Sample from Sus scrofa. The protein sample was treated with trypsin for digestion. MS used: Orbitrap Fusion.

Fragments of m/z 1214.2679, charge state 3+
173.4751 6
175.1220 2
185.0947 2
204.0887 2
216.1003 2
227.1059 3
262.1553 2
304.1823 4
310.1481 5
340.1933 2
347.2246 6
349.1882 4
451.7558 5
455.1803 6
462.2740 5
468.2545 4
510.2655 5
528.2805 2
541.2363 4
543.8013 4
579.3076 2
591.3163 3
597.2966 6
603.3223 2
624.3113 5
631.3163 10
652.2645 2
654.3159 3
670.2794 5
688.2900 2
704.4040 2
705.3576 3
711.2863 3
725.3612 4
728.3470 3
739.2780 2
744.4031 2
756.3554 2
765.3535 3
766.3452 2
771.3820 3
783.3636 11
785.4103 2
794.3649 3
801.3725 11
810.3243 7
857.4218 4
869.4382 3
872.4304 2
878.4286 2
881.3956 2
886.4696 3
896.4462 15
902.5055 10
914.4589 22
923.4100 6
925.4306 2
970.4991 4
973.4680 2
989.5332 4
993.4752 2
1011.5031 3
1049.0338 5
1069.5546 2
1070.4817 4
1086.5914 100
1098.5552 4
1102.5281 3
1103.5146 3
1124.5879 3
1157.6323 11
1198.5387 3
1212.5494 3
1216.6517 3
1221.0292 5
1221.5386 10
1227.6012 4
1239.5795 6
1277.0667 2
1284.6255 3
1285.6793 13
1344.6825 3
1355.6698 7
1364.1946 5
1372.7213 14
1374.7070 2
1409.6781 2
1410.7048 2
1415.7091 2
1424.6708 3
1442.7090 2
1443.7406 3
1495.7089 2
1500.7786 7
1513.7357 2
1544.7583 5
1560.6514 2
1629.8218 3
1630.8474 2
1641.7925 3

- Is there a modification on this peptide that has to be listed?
  No, nothing to report.

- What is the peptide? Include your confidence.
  {"EGSLGDELLPLGYAEPELQEGASAGAPSPTLELSSR": "firm, 99%"}

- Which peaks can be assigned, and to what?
  175.1220 y1 | 185.0947 internal PS | 216.1003 internal GAS | 227.1059 internal EP | 262.1553 y2 | 340.1933 internal PEL | 349.1882 y3 | 451.7558 y8++ | 462.2740 y4 | 541.2363 b6-H2O | 543.8013 y10++ | 579.3076 y11++ | 591.3163 y5 | 597.2966 internal PELQE | 631.3163 internal PLGYAE | 654.3159 internal PELQEG | 670.2794 b7-H2O | 688.2900 b7 | 704.4040 y6 | 783.3636 b8-H2O | 801.3725 b8 | 896.4462 b9-H2O | 902.5055 y8 | 914.4589 b9 | 989.5332 y9 | 1011.5031 b10 | 1049.0338 y21++ | 1069.5546 y10-NH3 | 1086.5914 y10 | 1124.5879 b11 | 1157.6323 y11 | 1285.6793 y13 | 1344.6825 b13 | 1355.6698 y14-NH3 | 1364.1946 y27++ | 1372.7213 y14 | 1415.7091 b14 | 1443.7406 y15 | 1500.7786 y16 | 1544.7583 b15 | 1629.8218 y17 | 1641.7925 b16

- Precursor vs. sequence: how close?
  By calculation the m/z is 1214.2670, which means an error of +0.7 ppm.

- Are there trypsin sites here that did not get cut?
  There are none.

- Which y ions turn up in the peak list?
  y1, y2, y3, y4, y5, y6, y8, y9, y10, y11, y13, y14, y15, y16, y17, y21 and y27.

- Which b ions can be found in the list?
  b7, b8, b9, b10, b11, b13, b14, b15 and b16.